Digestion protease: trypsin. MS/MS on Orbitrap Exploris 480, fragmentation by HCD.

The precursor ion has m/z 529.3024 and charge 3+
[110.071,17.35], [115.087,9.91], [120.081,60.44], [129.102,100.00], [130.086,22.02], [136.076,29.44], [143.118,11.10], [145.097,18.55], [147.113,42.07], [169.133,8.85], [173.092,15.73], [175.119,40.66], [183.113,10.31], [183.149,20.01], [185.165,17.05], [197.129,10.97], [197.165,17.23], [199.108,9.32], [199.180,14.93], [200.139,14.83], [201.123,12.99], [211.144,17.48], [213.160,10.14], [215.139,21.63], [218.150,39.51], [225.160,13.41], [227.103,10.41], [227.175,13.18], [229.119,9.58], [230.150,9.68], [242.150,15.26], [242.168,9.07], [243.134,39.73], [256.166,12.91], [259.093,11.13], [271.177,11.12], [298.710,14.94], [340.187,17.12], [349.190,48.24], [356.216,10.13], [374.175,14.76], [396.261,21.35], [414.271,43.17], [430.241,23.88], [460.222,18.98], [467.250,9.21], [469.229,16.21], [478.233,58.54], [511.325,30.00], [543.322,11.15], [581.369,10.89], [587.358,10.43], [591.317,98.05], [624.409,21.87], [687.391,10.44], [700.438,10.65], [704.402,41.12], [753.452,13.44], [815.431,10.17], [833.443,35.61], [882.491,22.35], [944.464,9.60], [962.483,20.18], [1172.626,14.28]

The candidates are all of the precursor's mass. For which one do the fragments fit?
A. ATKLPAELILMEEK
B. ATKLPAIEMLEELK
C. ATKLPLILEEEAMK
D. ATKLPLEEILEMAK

Best fit: D

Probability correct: 99%
Peak identities:
m/z 129.102: y1-H2O
m/z 130.086: y1-NH3
m/z 145.097: a2
m/z 147.113: y1
m/z 173.092: b2
m/z 183.149: int. LP-CO
m/z 199.180: int. IL-CO
m/z 200.139: y2-H2O
m/z 201.123: y2-NH3
m/z 211.144: int. LP
m/z 215.139: int. LE-CO
m/z 218.150: y2
m/z 227.175: int. IL
m/z 230.150: int. TK
m/z 243.134: int. LE
m/z 256.166: b5++
m/z 259.093: int. EE
m/z 340.187: int. PLE
m/z 349.190: y3
m/z 356.216: int. EIL
m/z 374.175: int. LEM
m/z 396.261: b4-H2O
m/z 414.271: b4
m/z 460.222: y4-H2O
m/z 469.229: int. PLEE
m/z 478.233: y4
m/z 511.325: b5
m/z 591.317: y5
m/z 624.409: b6
m/z 704.402: y6
m/z 753.452: b7
m/z 815.431: y7-H2O
m/z 833.443: y7
m/z 882.491: b8
m/z 962.483: y8
m/z 1172.626: y10